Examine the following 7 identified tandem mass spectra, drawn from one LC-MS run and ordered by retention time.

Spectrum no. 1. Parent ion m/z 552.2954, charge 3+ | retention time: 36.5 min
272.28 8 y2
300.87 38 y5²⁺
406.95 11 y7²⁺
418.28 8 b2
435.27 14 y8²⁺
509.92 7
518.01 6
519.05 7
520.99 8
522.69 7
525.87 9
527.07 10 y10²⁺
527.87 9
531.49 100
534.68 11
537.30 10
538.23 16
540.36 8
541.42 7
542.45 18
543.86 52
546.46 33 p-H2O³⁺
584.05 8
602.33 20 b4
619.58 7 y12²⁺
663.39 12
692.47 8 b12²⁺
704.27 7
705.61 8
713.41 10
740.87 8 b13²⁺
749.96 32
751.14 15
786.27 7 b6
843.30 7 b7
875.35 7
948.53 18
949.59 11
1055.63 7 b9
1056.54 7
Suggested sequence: (tmt)-TSPSPSGPDTARPR
Estimated confidence: 0.99
Theoretical neutral mass: 1653.8637 Da; Matched intensity: 31%; Source protein: Hydrocephalus-inducing protein (PAPYR_1595, A0ABQ8UX09); Position in protein: 2031-2044; Taxon: Paratrimastix pyriformis

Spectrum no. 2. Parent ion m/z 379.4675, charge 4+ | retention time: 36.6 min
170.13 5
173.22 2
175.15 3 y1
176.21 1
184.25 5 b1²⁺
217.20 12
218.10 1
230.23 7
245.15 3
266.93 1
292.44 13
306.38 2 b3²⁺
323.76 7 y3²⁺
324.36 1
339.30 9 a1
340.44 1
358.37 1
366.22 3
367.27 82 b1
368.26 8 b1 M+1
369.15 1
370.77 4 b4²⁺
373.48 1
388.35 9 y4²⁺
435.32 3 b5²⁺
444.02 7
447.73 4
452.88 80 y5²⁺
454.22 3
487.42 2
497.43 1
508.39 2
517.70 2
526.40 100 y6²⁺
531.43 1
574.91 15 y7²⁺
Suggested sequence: (tmt)-HPFEENK(tmt)R
Estimated confidence: 0.99
Theoretical neutral mass: 1513.8407 Da; Matched intensity: 81%; Source protein: Nicotinate phosphoribosyltransferase (PAPYR_260, A0ABQ8UV92); Position in protein: 452-459; Taxon: Paratrimastix pyriformis

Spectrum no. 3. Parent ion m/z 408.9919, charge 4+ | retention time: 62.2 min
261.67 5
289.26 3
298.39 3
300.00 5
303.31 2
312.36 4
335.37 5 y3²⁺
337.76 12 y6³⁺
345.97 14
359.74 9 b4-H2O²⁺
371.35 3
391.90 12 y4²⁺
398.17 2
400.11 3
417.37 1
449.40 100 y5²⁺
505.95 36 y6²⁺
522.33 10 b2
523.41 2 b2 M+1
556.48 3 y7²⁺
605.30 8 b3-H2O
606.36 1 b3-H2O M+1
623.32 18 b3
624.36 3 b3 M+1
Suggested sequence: (tmt)-EYTIDIHK(tmt)R
Estimated confidence: 0.99
Theoretical neutral mass: 1631.9401 Da; Matched intensity: 82%; Source protein: DNA repair protein RAD50 (PAPYR_561, A0ABQ8UTX3); Position in protein: 58-66; Taxon: Paratrimastix pyriformis

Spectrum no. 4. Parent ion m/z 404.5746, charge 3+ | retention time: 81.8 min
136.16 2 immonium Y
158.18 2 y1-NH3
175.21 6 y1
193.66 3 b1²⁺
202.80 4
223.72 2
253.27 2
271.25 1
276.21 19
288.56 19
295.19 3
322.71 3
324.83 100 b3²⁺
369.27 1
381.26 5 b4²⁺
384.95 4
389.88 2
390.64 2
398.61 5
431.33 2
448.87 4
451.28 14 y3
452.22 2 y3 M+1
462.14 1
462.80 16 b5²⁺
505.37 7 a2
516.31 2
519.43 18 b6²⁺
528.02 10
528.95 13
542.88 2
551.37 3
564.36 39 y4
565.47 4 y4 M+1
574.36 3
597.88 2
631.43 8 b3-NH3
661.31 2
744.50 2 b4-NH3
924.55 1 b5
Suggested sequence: (tmt)-RFDLYLR
Estimated confidence: 0.99
Theoretical neutral mass: 1210.7025 Da; Matched intensity: 68%; Source protein: E3 ubiquitin-protein ligase HERC2 (PAPYR_6903, A0ABQ8UH86); Position in protein: 2294-2300; Taxon: Paratrimastix pyriformis

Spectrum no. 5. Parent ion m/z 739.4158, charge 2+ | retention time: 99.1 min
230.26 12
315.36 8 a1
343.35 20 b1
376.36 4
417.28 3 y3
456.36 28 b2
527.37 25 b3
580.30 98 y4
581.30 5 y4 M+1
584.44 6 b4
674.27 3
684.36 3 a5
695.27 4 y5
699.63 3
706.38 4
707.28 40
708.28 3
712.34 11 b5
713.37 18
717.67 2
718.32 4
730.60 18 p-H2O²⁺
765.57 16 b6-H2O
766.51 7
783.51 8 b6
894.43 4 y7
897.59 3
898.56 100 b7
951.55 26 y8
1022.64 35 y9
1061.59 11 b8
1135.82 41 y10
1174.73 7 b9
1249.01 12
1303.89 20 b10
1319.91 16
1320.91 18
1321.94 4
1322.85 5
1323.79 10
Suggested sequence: (tmt)-LLAGQADYLER
Estimated confidence: 0.99
Theoretical neutral mass: 1476.8139 Da; Matched intensity: 75%

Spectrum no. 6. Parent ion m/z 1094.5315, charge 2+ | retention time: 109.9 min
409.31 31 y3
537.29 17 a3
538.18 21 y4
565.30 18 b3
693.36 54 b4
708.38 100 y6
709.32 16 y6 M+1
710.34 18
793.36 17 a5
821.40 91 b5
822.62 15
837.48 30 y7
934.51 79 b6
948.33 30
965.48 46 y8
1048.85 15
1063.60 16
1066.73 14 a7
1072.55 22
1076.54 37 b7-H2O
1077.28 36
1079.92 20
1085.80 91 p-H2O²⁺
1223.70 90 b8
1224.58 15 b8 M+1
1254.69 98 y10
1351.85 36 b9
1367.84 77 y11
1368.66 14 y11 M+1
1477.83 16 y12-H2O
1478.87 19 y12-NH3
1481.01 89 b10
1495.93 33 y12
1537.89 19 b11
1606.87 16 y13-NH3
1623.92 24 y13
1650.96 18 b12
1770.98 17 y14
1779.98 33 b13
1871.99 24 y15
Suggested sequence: (tmt)-STFQQLC(cam)EQEGLEFSR
Estimated confidence: 0.99
Theoretical neutral mass: 2187.0469 Da; Matched intensity: 88%; Source protein: F-box domain-containing protein (PAPYR_1575, A0ABQ8UTY9); Position in protein: 11-26; Taxon: Paratrimastix pyriformis

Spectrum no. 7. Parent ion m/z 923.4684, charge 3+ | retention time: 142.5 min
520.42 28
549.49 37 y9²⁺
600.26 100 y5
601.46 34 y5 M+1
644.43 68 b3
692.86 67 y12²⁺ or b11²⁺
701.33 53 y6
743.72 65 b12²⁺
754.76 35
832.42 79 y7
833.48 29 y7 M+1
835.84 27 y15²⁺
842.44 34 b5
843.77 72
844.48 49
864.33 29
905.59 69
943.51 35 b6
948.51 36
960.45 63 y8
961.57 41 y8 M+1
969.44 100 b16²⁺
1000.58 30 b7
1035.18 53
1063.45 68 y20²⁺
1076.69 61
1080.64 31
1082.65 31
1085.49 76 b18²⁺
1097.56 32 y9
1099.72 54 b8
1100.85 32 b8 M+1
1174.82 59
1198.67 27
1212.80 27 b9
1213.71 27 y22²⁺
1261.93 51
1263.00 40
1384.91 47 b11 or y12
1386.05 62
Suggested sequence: (tmt)-IWDVVTGVLGDTGEHQMTPEQAR
Estimated confidence: 0.99
Theoretical neutral mass: 2767.3802 Da; Matched intensity: 63%; Source protein: tryptophan--tRNA ligase (PAPYR_5765, A0ABQ8UH60); Position in protein: 535-557; Taxon: Paratrimastix pyriformis

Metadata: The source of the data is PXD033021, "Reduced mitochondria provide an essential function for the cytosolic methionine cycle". Source organism: Paratrimastix pyriformis. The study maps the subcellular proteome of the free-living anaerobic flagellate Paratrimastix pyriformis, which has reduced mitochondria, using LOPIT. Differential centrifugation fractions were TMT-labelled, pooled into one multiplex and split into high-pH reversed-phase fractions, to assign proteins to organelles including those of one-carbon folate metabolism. The protease here was trypsin. Acquisition: CID on Orbitrap Fusion. Fragment masses are of low resolution, good to about 0.5 m/z.